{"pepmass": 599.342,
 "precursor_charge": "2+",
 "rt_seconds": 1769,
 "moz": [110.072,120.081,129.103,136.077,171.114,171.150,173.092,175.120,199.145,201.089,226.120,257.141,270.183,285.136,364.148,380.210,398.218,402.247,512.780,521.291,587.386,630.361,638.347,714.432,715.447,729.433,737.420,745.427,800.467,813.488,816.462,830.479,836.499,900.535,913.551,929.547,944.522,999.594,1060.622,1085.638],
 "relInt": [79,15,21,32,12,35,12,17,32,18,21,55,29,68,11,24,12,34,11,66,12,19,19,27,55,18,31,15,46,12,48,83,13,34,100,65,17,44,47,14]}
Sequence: HFLAVLDGVAR
Match confidence: firm
Elemental formula: C55H88N16O14; Explained intensity: 40%; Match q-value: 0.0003; Source protein: B12-binding domain-containing protein (C3Y92_20315, A0A4P6HVR3)
Assignments:
913.551  y9
110.072  Imm-H
285.136  b2
257.141  a2
1060.622  y10
800.467  y8
402.247  y4
380.210  b3-H2O
630.361  y6
729.433  y7
175.120  y1
120.081  Imm-F
398.218  b3
Probable co-eluting peptide: LGVVDGALVTVR (2+), giving b2 171.114, b3 270.183, y5 587.386, y7 715.447, y8 830.479, y9 929.547, y11 1085.638

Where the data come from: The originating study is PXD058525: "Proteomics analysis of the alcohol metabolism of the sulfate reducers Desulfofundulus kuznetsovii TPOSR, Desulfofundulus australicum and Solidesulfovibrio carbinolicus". Experimental condition: material: cells; genotype: wild type; treatment: electron donor: methanol; dose: 20 mM; medium: sulfate basal medium with cobalt and vitamin B12; time: mid-exponential phase. Enzyme: trypsin. Mass spectrometer Orbitrap Exploris 480, fragmentation HCD.